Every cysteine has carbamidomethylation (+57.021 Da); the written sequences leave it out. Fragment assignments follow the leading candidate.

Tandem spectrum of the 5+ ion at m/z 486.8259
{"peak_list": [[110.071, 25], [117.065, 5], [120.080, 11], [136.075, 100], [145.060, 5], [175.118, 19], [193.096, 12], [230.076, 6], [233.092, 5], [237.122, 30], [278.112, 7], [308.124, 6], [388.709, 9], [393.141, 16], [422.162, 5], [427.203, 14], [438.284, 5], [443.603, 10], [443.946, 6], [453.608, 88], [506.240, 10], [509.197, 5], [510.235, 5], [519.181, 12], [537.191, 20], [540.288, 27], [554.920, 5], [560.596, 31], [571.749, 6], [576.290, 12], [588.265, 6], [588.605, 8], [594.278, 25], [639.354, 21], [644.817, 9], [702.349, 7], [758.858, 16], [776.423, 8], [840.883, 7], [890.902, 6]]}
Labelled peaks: 175.118 [y1 +R], 427.203 [y3 +HD], 540.288 [y4 +L], 639.354 [y5 +V], 776.423 [y6 +H], 388.709 [y6(2+)], 576.290 [y9(2+) +NNF], 644.817 [y10(2+) +H], 758.858 [y12(2+) +NN], 506.240 [y12(3+)], 560.596 [y13(3+) +Y], 890.902 [y14(2+) +T], 594.278 [y14(3+)], 145.060 [b2 +SG], 308.124 [b3 +Y], 422.162 [b5 +GG], 537.191 [b6 +D], 519.181 [b6-18], 117.065 [a2], 509.197 [a6], 230.076 [int. GGD], 278.112 [int. YN], 393.141 [int. YGGD], 110.071 [Imm-H], 120.080 [Imm-F], 136.075 [Imm-Y]
Plausible peptides:
- SGYGGDITYNNHNNFHVLHDR [confident]
PTMs: none
Theoretical neutral mass: 2429.0897 Da
Share of listed intensity explained: 68%
Backbone bonds with an ion: 14 of 20
Order not shown by the fragments: S1-G2, N13-F15, H19-D20

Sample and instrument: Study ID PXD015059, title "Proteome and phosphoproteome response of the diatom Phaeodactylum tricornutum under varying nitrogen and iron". Experimental condition: organism: Phaeodactylum tricornutum; material: cells. The digesting enzyme was trypsin. Tandem mass spectra were obtained on LTQ Orbitrap Velos.